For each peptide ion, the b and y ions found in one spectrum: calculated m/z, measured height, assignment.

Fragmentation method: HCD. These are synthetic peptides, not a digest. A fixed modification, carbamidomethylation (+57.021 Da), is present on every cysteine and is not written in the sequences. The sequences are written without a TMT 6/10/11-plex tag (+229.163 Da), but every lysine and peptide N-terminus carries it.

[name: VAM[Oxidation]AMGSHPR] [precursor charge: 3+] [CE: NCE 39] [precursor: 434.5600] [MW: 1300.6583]
Product m/z;int;Annotation
175.119;17;y1
205.119;5;y3 2+
248.635;2;y4 2+
272.172;40;y2
277.146;4;y5 2+
329.239;29;b1
342.666;2;y6 2+
400.276;100;b2
409.231;9;y3
496.263;11;y4
547.311;47;b3
553.284;79;y5
618.348;25;b4
684.325;17;y6
755.362;7;y7
806.410;1;b6
$$$$

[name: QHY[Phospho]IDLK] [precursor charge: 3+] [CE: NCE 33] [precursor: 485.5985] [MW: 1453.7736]
Product m/z;int;Annotation
248.147;27;b2 2+
358.229;13;b1
359.239;3;y4 2+
369.662;100;b3 2+
376.276;40;y1
426.204;19;b4 2+
483.718;63;b5 2+
489.360;39;y2
495.288;45;b2
540.260;2;b6 2+
549.283;3;y6 2+
604.387;54;y3
717.471;22;y4
738.317;7;b3
960.500;5;y5
966.428;3;b5
$$$$

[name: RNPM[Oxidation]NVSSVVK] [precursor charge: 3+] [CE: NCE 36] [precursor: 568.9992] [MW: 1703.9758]
Product m/z;int;Annotation
193.639;7;b1 2+
238.176;2;y2 2+
250.661;27;b2 2+
287.710;1;y3 2+
299.187;3;b3 2+
372.705;6;b4 2+
376.276;73;y1
386.271;7;b1
429.726;24;b5 2+
475.344;100;y2
479.261;11;b6 2+
500.314;8;b2
522.777;13;b7 2+
566.293;17;b8 2+
574.413;32;y3
603.342;3;y9 2+
615.827;9;b9 2+
661.445;55;y4
665.361;6;b10 2+
748.477;87;y5
847.545;12;y6
858.445;3;b5
957.514;1;b6
961.588;9;y7
1131.578;2;b8
1205.676;2;y9
1230.646;1;b9
1329.715;3;b10
$$$$

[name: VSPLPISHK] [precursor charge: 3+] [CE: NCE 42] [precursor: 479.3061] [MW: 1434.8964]
Product m/z;int;Annotation
300.687;11;y3 2+
329.239;21;b1
357.229;2;y4 2+
376.276;77;y1
405.755;2;y5 2+
416.271;100;b2
513.323;31;b3
600.367;41;y3
626.407;78;b4
713.451;7;y4
810.503;7;y5
923.576;1;b7
$$$$

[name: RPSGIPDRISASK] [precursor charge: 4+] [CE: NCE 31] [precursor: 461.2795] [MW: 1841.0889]
Product m/z;int;Annotation
193.639;14;b1 2+
232.158;3;y2 2+
242.166;1;b2 2+
285.682;2;b3 2+
314.192;8;b4 2+
368.219;18;y8 3+
370.219;30;b8 3+
370.734;20;b5 2+
376.276;26;y1
386.271;5;b1
407.914;2;b9 3+
419.261;2;b6 2+
436.924;6;b10 3+
445.785;55;y6 2+
463.308;29;y2
476.774;57;b7 2+
486.282;15;y12 3+
489.614;3;b12 3+
503.298;5;y7 2+
534.345;17;y3
551.825;100;y8 2+
608.367;6;y9 2+
611.367;10;b9 2+
621.377;25;y4
636.877;7;y10 2+
680.393;5;y11 2+
728.920;12;y12 2+
733.917;2;b12 2+
734.461;11;y5
740.462;2;b5
$$$$